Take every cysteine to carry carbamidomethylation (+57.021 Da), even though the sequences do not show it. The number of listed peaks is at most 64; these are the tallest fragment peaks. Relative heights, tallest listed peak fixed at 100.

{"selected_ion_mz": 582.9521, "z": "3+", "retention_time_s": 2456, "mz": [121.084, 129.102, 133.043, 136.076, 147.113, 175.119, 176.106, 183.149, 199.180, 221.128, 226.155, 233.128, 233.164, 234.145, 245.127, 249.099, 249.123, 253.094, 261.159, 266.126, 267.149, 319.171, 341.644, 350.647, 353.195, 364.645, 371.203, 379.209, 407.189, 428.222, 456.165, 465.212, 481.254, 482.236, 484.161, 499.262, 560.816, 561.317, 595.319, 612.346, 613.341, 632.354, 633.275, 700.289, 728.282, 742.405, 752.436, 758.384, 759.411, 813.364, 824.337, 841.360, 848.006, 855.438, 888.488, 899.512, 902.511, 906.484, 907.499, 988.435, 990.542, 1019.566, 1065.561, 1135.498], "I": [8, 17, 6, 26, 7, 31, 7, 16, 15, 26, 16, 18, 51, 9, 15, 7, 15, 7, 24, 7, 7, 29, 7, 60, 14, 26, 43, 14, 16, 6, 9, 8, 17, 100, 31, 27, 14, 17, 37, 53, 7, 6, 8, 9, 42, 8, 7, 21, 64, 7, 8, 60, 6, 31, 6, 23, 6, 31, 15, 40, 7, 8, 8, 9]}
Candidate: CADHPFLFFIQHSK (0.99)
Modifications: only the fixed ones | Calculated mass: 1745.8348 Da | Precursor mass error: -0.2 ppm | Matched intensity: 62% | Source protein: Serpin B6 (SERPINB6, P35237) | Position in protein: 350-363 | Protein's organism: Homo sapiens | Measured neutral mass: 1745.834 Da
Fragment matches: y1-H2O at 129.102, a1 at 133.043, y1 at 147.113, FL-CO internal at 233.164, y2 at 234.145, PF internal at 245.127, DH internal at 253.094, FL internal at 261.159, QH internal at 266.126, y3-H2O at 353.195, b6^2 at 364.645, y3 at 371.203, IQH internal at 379.209, a4 at 456.165, y4-H2O at 481.254, y4-NH3 at 482.236, b4 at 484.161, y4 at 499.262, y5-NH3 at 595.319, y5 at 612.346, y10^2 at 632.354, a6 at 700.289, b6 at 728.282, y12^2 at 758.384, y6 at 759.411, b7 at 841.360, y7 at 906.484, b8 at 988.435, y8 at 1019.566, b9 at 1135.498

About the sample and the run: The sample derives from Homo sapiens. Recorded for this sample: run type: fraction series; strain: MHCC97H; material: cells; health: hepatocellular carcinoma; method: Q Exactive, data-dependent LC-MS/MS; fraction: fraction 20. The technique used to fragment the peptides was HCD.